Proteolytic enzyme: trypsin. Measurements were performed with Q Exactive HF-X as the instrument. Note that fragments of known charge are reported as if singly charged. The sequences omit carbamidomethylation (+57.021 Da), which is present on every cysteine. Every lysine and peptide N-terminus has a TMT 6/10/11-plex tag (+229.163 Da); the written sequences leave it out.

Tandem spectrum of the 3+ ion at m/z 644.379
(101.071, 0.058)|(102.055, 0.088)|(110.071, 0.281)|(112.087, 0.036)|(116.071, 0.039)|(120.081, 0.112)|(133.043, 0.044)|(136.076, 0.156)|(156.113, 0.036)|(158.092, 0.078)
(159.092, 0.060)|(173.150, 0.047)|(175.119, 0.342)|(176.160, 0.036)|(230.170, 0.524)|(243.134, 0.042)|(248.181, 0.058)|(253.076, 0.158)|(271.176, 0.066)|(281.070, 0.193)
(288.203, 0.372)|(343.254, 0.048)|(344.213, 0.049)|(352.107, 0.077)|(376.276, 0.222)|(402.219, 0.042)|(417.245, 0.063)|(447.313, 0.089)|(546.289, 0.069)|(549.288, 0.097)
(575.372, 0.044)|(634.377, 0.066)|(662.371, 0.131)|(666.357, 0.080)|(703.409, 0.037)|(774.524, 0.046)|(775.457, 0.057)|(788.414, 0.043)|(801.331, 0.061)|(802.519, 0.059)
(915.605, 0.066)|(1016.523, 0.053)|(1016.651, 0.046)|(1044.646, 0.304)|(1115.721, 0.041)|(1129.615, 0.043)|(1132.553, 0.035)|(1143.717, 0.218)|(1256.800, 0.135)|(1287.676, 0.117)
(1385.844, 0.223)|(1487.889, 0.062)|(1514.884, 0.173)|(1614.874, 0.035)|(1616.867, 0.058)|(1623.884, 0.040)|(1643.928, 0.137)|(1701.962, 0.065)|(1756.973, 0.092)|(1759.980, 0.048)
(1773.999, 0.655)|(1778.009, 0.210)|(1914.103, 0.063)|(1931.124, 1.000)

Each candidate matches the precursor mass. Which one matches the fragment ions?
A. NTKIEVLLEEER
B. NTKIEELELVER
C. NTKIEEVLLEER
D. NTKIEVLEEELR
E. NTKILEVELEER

D, sequence NTKIEVLEEELR. Matched b and y ions stand at 10 for A, 7 for B, 9 for C, 16 for D and 9 for E.

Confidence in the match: secure
What each peak is:
m/z 1931.124: prec
m/z 230.170: cleaved tag
m/z 288.203: y2
m/z 175.119: y1
m/z 1044.646: b5
m/z 1385.844: b8
m/z 1143.717: b6
m/z 1514.884: b9
m/z 1643.928: b10
m/z 1256.800: b7
m/z 102.055: immonium E
m/z 158.092: y1-NH3
m/z 546.289: y4
m/z 915.605: b4
m/z 271.176: y2-NH3
m/z 417.245: y3
m/z 802.519: b3
m/z 1016.523: y8
m/z 344.213: b1
m/z 774.524: a3
m/z 1016.651: a5
m/z 788.414: y6
m/z 1129.615: y9
m/z 1115.721: a6
m/z 112.087: immonium R-NH3